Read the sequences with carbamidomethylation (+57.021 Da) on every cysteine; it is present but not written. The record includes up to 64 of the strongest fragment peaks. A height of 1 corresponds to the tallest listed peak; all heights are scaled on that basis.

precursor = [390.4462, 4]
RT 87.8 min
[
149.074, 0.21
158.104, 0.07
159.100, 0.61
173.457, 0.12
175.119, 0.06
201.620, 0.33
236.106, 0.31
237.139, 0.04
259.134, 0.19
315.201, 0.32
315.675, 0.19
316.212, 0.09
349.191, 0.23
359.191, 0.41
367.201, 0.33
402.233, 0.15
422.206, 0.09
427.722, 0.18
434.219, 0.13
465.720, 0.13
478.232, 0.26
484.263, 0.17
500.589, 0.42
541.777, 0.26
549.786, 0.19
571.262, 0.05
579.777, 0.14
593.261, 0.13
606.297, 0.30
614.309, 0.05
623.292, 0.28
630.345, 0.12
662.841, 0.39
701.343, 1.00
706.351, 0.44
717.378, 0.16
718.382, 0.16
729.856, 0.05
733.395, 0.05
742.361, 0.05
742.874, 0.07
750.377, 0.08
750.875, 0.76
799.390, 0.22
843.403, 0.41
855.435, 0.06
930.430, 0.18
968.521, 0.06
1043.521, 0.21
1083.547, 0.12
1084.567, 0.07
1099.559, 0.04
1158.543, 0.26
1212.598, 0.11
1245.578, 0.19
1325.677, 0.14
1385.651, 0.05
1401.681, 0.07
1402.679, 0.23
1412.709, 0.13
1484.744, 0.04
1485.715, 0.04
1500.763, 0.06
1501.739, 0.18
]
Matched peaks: 701.343 c12 2+, 159.100 z1, 706.351 c6, 359.191 z6 2+, 843.403 c7, 662.841 z11 2+, 201.620 z3 2+, 315.201 z2, 236.106 c2, 606.297 z10 2+, 623.292 c11 2+, 478.232 c4, 541.777 z9 2+, 1158.543 c10, 349.191 c3, 1043.521 c9, 149.074 c1, 259.134 z4 2+, 1245.578 c11, 315.675 z5 2+, 427.722 z7 2+, 930.430 c8, 484.263 z8 2+, 718.382 z6+H, 717.378 z6, 402.233 z3, 1325.677 z11+H, 579.777 c10 2+, 593.261 c5, 1412.709 z12+H, 465.720 c8 2+, 1083.547 z9+H, 630.345 z5, 1212.598 z10+H, 316.212 z2+H, 422.206 c7 2+, 1401.681 c12, 158.104 z2 2+, 175.119 y1, 968.521 z8+H, 733.395 y6
Match: MSLEDLHSLDSRR
Conf.: 0.99
Calculated mass: 1557.7569 Da | Matched intensity: 74% | Backbone bonds with an ion: 12 of 12 | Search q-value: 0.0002 | Protein match: Ubiquitin carboxyl-terminal hydrolase CYLD (Cyld, Q80TQ2) | Position in protein: 914-926 | Organism: Mus musculus | Neutral mass: 1557.756 Da | Residues whose order the peaks leave open: none

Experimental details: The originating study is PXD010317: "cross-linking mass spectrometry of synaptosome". Sample from Mus musculus. Sample details: run type: fraction series; strain: C57BL/6; material: hippocampus; extract: synaptosome fraction; treatment: DSSO cross-linking; fraction: SCX fraction 19. The protease here was trypsin. Spectra were recorded on LTQ Orbitrap Elite using ETD fragmentation.